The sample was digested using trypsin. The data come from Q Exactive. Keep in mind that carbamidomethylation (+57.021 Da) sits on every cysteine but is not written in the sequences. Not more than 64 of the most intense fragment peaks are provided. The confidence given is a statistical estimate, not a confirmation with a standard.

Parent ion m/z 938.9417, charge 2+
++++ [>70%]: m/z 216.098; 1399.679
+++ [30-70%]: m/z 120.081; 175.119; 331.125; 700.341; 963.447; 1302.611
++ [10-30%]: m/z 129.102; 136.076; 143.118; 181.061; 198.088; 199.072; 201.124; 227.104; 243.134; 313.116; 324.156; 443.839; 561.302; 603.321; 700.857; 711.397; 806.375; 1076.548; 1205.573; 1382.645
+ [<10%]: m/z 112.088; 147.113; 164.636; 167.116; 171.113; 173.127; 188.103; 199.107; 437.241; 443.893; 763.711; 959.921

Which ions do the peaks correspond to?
[(175.119, "y1 +R"), (603.321, "y4 +EWI"), (963.447, "y8"), (1076.548, "y9 +L"), (1205.573, "y10 +E"), (1302.611, "y11 +P"), (1399.679, "y12 +P"), (700.341, "y12(2+)"), (216.098, "b2 +NT"), (331.125, "b3 +D"), (1382.645, "y12-NH3"), (198.088, "b2-H2O"), (199.072, "b2-NH3"), (313.116, "b3-H2O"), (188.103, "a2"), (143.118, "LG-CO internal"), (171.113, "LG internal"), (199.107, "PE-CO internal"), (227.104, "PE internal"), (243.134, "EL internal"), (324.156, "PPE internal"), (112.088, "immonium R-NH3"), (120.081, "immonium F")]

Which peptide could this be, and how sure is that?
{"NTDFPPELGTSDEWIR": "99%"}

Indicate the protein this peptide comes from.
Beta-ketoacyl-[acyl-carrier-protein] synthase III (fabH, A0AA87NVR5, Treponema medium), residues 19 to 34.